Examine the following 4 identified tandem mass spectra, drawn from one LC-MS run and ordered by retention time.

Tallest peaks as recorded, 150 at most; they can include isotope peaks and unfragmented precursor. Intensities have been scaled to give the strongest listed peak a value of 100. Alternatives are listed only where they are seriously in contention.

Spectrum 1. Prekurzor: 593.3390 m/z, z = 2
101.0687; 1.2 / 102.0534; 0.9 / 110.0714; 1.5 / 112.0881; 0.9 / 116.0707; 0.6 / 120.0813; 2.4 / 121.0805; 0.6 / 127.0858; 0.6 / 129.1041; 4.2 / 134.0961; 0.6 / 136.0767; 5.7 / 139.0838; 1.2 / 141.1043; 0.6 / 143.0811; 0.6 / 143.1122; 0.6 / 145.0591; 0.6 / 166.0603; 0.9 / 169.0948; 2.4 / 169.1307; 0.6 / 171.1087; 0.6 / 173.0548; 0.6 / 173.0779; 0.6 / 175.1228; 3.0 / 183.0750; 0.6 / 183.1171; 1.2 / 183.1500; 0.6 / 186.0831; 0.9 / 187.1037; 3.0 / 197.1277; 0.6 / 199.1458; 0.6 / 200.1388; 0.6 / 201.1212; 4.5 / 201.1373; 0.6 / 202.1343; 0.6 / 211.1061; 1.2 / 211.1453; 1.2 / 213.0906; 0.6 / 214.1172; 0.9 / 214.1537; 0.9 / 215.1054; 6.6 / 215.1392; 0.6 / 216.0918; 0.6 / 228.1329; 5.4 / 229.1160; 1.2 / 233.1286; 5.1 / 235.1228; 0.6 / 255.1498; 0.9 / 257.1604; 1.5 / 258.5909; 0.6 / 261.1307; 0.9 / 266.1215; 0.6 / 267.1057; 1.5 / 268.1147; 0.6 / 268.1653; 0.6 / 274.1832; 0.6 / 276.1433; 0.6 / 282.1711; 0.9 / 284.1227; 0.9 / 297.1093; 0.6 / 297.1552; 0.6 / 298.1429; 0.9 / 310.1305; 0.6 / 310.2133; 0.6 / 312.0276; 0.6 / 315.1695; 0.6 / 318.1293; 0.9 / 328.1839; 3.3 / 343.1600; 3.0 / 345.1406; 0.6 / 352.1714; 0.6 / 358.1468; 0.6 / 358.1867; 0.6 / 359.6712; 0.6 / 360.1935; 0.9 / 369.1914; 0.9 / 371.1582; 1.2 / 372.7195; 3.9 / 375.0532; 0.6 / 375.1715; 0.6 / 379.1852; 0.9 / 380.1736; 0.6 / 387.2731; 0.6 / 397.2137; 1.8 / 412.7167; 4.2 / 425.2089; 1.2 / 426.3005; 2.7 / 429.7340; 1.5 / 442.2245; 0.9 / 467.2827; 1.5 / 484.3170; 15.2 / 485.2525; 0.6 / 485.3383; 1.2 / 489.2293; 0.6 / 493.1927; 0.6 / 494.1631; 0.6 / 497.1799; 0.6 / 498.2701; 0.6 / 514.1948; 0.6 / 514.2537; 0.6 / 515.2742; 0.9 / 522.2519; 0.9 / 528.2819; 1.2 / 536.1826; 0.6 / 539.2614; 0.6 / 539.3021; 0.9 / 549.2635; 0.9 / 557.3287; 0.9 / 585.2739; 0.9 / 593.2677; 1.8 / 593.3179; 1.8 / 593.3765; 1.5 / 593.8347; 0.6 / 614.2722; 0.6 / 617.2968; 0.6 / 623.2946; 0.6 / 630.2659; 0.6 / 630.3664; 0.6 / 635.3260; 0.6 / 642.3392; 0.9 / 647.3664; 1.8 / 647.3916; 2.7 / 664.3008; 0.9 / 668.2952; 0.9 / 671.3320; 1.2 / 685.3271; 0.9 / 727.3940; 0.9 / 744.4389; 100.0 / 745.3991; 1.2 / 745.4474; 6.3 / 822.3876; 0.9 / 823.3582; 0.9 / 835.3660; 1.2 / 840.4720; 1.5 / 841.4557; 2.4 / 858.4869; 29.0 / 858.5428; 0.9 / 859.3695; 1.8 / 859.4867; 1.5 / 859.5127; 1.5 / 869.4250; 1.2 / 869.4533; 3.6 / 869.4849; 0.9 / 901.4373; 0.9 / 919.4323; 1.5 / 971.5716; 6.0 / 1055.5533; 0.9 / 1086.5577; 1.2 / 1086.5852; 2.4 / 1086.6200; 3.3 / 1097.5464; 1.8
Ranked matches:
1) VDINPYPIVR [confident]
PTMs: none
Calculated mass: 1184.6554 Da
Cleavages seen: 8 of 9
Precursor neutral mass: 1184.663 Da
Marked peaks: 112.0881 is imm(R-NH3) | 136.0767 is imm(Y) | 183.1500 is internal PI-CO | 187.1037 is a2 | 200.1388 is internal IN-CO | 201.1212 is internal DI-CO | 211.1453 is internal PI | 215.1054 is b2 | 228.1329 is internal IN | 229.1160 is internal DI | 257.1604 is y2-NH3 | 274.1832 is y2 | 310.2133 is internal PIV | 328.1839 is b3 | 343.1600 is internal DIN | 372.7195 is y6 2+ | 387.2731 is y3 | 425.2089 is b4-NH3 | 442.2245 is b4 | 484.3170 is y4 | 522.2519 is b5-NH3 | 630.3664 is y5-NH3 | 647.3916 is y5 | 685.3271 is b6-NH3 | 744.4389 is y6 | 745.4474 is y6 M+1 | 841.4557 is y7-NH3 | 858.4869 is y7 | 859.4867 is y7 M+1 | 971.5716 is y8 | 1086.5852 is y9

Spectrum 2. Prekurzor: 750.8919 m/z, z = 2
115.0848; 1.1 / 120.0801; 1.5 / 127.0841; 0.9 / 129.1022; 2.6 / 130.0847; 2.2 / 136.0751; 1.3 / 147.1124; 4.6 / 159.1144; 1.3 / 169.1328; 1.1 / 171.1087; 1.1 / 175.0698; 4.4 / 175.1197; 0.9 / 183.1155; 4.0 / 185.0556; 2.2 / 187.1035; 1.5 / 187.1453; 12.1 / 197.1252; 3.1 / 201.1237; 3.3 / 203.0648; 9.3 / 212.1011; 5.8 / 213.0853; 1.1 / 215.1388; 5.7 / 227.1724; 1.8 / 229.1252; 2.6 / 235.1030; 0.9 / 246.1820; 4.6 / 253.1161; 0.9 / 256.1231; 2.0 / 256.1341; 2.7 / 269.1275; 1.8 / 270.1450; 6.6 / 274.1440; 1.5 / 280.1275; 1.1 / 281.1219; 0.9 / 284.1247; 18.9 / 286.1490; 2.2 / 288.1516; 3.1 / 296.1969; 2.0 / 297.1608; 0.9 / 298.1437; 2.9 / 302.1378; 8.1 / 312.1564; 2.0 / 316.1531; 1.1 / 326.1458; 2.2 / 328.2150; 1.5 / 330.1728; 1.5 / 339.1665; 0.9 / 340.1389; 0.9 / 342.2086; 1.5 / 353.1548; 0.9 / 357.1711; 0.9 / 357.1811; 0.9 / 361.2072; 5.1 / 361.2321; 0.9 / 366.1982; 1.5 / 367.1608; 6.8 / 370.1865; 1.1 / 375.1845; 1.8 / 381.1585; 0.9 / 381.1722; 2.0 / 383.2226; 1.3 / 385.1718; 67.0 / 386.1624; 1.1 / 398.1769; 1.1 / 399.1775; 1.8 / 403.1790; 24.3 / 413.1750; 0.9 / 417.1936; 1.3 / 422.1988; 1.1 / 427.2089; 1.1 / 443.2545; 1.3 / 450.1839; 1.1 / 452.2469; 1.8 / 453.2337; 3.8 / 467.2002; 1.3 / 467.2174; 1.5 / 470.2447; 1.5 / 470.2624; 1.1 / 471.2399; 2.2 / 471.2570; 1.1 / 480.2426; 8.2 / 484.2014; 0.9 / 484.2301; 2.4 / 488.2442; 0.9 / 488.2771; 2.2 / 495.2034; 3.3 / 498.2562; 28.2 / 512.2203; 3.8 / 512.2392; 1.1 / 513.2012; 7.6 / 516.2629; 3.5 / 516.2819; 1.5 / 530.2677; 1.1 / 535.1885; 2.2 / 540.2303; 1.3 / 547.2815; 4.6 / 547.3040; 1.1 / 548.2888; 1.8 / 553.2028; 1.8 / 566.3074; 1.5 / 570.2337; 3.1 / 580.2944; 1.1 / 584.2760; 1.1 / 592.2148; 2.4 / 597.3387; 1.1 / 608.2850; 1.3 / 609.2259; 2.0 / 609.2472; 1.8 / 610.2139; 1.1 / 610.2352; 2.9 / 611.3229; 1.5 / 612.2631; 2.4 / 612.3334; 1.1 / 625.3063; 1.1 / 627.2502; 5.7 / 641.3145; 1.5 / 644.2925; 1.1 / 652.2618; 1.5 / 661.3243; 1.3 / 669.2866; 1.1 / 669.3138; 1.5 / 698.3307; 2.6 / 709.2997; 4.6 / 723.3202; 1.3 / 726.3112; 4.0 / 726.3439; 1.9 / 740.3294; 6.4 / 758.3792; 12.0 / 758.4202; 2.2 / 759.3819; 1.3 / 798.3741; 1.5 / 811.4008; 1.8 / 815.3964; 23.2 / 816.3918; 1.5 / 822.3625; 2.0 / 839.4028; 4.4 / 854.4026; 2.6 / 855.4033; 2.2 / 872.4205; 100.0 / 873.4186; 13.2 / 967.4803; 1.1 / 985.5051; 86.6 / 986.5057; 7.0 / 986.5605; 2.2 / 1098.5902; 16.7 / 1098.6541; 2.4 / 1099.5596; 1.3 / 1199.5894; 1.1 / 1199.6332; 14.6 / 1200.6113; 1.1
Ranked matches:
1) DSVTILGGPNWDVK [confident]
PTMs: none
Calculated mass: 1499.7620 Da
Cleavages seen: 12 of 13
Protein: Peroxidase (LOC115702218, A0A803QSK5)
Precursor neutral mass: 1499.769 Da
Marked peaks: 129.1022 is y1-H2O | 130.0847 is y1-NH3 | 147.1124 is y1 | 175.0698 is a2 | 185.0556 is b2-H2O | 197.1252 is internal TI-H2O | 201.1237 is internal VT | 203.0648 is b2 | 212.1011 is internal PN | 215.1388 is internal TI | 227.1724 is internal IL | 246.1820 is y2 | 270.1450 is internal SVT-H2O | 274.1440 is a3 | 284.1247 is b3-H2O | 288.1516 is internal SVT | 302.1378 is b3 | 326.1458 is internal GGPN | 361.2072 is y3 | 375.1845 is a4 | 385.1718 is b4-H2O | 398.1769 is internal PNW | 403.1790 is b4 | 498.2562 is b5-H2O | 516.2629 is b5 | 530.2677 is y4-NH3 | 547.2815 is y4 | 548.2888 is y4 M+1 | 644.2925 is y5-NH3 | 661.3243 is y5 | 758.3792 is y6 | 759.3819 is y6 M+1 | 798.3741 is y7-NH3 | 815.3964 is y7 | 854.4026 is y8-H2O | 855.4033 is y8-H2O M+1 | 872.4205 is y8 | 873.4186 is y8 M+1 | 967.4803 is y9-H2O | 985.5051 is y9 | 986.5057 is y9 M+1 | 1098.5902 is y10 | 1199.6332 is y11

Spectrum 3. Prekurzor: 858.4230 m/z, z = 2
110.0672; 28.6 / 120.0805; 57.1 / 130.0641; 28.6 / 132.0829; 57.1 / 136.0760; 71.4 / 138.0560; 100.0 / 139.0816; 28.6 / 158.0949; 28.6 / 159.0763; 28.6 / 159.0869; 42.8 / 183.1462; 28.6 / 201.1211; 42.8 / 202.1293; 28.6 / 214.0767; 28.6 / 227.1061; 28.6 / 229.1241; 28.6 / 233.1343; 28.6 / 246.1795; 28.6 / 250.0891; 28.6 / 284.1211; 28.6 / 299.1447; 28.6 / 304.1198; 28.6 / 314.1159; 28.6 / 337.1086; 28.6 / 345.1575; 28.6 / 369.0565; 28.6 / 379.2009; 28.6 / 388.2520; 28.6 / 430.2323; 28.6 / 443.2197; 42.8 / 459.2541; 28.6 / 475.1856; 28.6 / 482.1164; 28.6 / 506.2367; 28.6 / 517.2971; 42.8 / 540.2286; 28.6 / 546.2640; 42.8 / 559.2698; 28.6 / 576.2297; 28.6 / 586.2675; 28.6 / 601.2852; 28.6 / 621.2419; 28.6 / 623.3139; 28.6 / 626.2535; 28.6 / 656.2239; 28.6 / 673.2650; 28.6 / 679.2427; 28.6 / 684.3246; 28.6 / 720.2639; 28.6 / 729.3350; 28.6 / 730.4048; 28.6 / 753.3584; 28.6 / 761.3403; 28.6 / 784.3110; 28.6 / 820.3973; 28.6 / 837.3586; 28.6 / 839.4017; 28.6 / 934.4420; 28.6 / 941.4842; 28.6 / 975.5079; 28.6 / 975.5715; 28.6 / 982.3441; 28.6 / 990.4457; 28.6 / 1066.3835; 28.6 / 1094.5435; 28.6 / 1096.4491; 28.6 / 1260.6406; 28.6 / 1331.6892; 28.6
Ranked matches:
1) ASPEAWVNMVNEIQK [fairly confident]
PTMs: none
Calculated mass: 1714.8349 Da
Cleavages seen: 7 of 14
Precursor neutral mass: 1714.831 Da
Marked peaks: 159.0763 is b2 | 388.2520 is y3 | 517.2971 is y4 | 730.4048 is y6 | 975.5079 is y8 | 1260.6406 is y10 | 1331.6892 is y11

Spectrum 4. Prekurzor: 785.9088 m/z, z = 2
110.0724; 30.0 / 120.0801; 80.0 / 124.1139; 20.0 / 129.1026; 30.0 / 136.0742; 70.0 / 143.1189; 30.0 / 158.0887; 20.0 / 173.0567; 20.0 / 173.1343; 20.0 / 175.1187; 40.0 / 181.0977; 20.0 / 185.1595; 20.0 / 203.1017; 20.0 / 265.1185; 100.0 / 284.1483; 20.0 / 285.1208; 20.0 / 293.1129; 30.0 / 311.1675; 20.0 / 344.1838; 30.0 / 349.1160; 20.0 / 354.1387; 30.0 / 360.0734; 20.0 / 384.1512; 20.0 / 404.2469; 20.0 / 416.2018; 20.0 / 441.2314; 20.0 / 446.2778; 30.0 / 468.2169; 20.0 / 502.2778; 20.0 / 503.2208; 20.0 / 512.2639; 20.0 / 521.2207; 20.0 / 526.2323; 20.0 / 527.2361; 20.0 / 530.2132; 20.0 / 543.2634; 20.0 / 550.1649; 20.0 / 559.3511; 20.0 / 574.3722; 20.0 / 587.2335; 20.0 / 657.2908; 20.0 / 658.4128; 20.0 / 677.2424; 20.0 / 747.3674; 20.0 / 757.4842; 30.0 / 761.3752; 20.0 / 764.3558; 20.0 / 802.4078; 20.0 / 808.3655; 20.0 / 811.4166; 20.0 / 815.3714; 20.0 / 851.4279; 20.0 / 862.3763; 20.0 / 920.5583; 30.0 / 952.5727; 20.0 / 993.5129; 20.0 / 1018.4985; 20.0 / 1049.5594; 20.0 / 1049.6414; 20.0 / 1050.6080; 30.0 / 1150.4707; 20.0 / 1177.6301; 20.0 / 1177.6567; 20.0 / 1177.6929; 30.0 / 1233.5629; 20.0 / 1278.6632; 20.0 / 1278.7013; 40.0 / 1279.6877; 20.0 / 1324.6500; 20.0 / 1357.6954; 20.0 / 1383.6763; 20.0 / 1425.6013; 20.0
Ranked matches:
1) YETGAEYVVLALSR [confident]
PTMs: none
Calculated mass: 1569.8039 Da
Cleavages seen: 8 of 13
Precursor neutral mass: 1569.803 Da
Marked peaks: 136.0742 is imm(Y) | 175.1187 is y1 | 265.1185 is a2 | 293.1129 is b2 | 446.2778 is y4 | 559.3511 is y5 | 658.4128 is y6 | 757.4842 is y7 | 920.5583 is y8 | 1177.6567 is y11 | 1278.7013 is y12

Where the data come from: The sample analysed here came from Cannabis sativa. The study asks how cadmium and zinc stress affect bast fibre formation in young hemp hypocotyls, and whether silicon protects against them. Plants were grown as control, silicon alone, cadmium, cadmium plus silicon, zinc, and zinc plus silicon, with 4 biological replicates each. Hypocotyl cell wall proteins were extracted in fractions and analysed by proteomics alongside microscopy. Sample conditions: material: hypocotyl; treatment: cadmium + silicon. Peptides were generated by digestion with trypsin. Fragmentation by CID; spectra measured on TripleTOF 6600.